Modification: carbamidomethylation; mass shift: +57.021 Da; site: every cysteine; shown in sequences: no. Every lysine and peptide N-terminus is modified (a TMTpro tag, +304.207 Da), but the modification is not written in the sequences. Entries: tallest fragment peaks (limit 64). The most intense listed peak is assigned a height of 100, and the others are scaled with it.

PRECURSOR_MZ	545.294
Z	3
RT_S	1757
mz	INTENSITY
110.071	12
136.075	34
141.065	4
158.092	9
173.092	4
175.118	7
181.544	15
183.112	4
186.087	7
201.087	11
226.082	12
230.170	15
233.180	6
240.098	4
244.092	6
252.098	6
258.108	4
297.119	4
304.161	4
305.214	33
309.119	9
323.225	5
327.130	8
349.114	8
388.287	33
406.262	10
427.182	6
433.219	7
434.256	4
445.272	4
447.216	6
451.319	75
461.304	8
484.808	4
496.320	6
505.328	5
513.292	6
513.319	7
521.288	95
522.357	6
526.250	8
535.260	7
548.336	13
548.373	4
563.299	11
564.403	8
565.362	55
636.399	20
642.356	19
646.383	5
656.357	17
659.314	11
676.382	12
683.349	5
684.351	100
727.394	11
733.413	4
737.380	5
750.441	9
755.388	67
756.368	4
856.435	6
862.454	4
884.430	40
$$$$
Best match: TDYAENANK (high)
Elemental formula: C58[13C]14H114N14[15N]4O24 | Theoretical neutral mass: 1632.8604 Da | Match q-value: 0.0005 | Protein match: Tomoregulin-2 (Tmeff2, Q9QYM9) | Location: 245-253 | Species: Mus musculus | Observed mass: 1632.860 Da
Fragment assignments: 451.319 [y_1], 565.362 [y_2], 636.399 [y_3], 750.441 [y_4], 406.262 [b_1], 521.288 [b_2], 684.351 [b_3], 755.388 [b_4], 884.430 [b_5], 548.336 [y_2-NH3], 733.413 [y_4-NH3], 862.454 [y_5-NH3], 737.380 [b_4-H2O], 656.357 [a_3], 727.394 [a_4], 856.435 [a_5], 158.092 [int(NA-CO)], 173.092 [int(AE-CO)], 186.087 [int(NA)], 201.087 [int(AE)], 226.082 [int(EN-H2O)], 244.092 [int(EN)], 136.075 [immonium Y], 305.214 [cleaved tag]

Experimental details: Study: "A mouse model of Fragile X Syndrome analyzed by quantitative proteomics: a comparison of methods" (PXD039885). The analysed material came from Mus musculus. Experimental condition: material: cerebellum; tmt mix: wild type and Fmr1 knockout. Digestion was done with trypsin. Fragmentation: HCD; instrument: Orbitrap Eclipse.